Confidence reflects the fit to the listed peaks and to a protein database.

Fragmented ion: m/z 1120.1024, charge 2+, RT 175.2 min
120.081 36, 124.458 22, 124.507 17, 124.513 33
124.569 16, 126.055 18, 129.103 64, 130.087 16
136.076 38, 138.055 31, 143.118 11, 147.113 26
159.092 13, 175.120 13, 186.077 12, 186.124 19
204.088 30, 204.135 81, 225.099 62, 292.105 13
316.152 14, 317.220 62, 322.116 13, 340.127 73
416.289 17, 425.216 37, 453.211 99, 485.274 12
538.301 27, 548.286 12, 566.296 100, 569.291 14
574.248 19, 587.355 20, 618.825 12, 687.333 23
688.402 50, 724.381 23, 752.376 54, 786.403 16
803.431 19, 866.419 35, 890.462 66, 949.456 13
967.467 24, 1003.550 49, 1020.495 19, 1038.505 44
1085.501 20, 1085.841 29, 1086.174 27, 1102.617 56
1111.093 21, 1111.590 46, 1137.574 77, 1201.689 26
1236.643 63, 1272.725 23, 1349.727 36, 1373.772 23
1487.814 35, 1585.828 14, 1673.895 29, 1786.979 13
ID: HSDILWNTAVVISDTGNVIGK
Confidence in the match: 0.99
Not ruled out: none
Mods: none
Monoisotopic mass: 2238.1644 Da
Cleavages seen: 18 of 20
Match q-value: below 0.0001
From protein: Beta-ureidopropionase (100329149, D2Y5R5)
Neutral mass: 2238.190 Da
Peak assignments: {"b5": 566.296, "b4": 453.211, "y2": 204.135, "b10": 1137.574, "b3": 340.127, "y9": 890.462, "y1-H2O": 129.103, "b11": 1236.643, "b2": 225.099, "y3": 317.220, "y11": 1102.617, "b6": 752.376, "y7": 688.402, "y10": 1003.550, "prec-NH3^2": 1111.590, "b9": 1038.505, "a4": 425.216, "b12": 1349.727, "y15": 1487.814, "b7": 866.419, "y16": 1673.895, "a5": 538.301, "y12": 1201.689, "y1": 147.113, "b8": 967.467, "y13": 1272.725, "y14": 1373.772, "a6": 724.381, "prec-H2O^2": 1111.093, "y6": 587.355, "y8": 803.431, "y2-H2O": 186.124, "b9-H2O": 1020.495, "y4": 416.289, "y8-NH3": 786.403, "y1-NH3": 130.087, "int SDI": 316.152, "b10^2": 569.291, "immonium W": 159.092, "b3-H2O": 322.116, "y17": 1786.979, "b8-H2O": 949.456, "b11^2": 618.825, "b5-H2O": 548.286}

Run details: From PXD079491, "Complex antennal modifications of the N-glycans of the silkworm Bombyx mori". Derived from Bombyx mori. The study characterises the N-glycome and N-glycoproteome of the silkworm Bombyx mori larvae and pupae, including virus-susceptible and virus-resistant strains, and finds glucuronylated and phosphorylcholine-modified glycans. The deposited run is a HILIC-enriched tryptic glycopeptide sample used to identify which proteins carry these glycans. Sample conditions: extract: HILIC glycopeptide enrichment, trypsin in-solution digest. Protease used: trypsin. Fragmentation was carried out by HCD, with Q Exactive HF as the instrument.